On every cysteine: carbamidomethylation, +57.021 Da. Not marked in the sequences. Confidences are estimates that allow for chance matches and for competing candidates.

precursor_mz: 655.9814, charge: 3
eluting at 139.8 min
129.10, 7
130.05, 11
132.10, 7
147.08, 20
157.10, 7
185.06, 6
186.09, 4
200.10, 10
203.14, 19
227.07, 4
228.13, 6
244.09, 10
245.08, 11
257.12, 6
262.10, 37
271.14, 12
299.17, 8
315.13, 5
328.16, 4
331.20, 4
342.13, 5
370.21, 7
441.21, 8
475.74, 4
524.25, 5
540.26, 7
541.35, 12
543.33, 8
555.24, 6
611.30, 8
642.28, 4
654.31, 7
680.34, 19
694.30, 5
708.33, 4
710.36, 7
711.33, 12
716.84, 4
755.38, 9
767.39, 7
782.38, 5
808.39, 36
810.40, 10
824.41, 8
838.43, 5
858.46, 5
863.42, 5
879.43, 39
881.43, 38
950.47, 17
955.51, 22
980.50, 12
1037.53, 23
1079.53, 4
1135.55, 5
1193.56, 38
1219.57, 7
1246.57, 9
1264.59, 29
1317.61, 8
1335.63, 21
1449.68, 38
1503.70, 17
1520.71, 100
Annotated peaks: 147.08 y1; 262.10 y2; 524.25 b5; 680.34 b7; 808.39 b8; 879.43 b9; 950.47 b10; 475.74 b10++; 1193.56 b12; 1264.59 b13; 1335.63 b14; 1449.68 b15; 1520.71 b16; 130.05 y1-NH3; 244.09 y2-H2O; 245.08 y2-NH3; 755.38 y8-H2O; 1246.57 b13-H2O; 1317.61 b14-H2O; 716.84 b15-NH3++; 1503.70 b16-NH3; 129.10 int. GV-CO; 157.10 int. GV; 186.09 int. AN; 200.10 int. QA; 228.13 int. VQ; 257.12 int. AAN; 271.14 int. QAA; 299.17 int. VQA; 315.13 int. AQD; 328.16 int. AANA; 370.21 int. VQAA
Rank 1: TGVHEGVQAAQDAANAAIDQ
How sure: near certain, 99%
Competing matches: none close
Mods: none
Chemical formula: C80H128N26O32
Theoretical neutral mass: 1964.9188 Da
Mass error: +1.8 ppm
Share of listed intensity explained: 66%
Backbone bonds with an ion: 12 of 19
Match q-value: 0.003
Precursor neutral mass: 1964.922 Da

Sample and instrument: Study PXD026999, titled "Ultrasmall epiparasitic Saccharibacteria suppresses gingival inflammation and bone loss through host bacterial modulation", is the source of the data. Species: Schaalia odontolytica. Proteins were digested with trypsin. Instrument of acquisition: Orbitrap Fusion.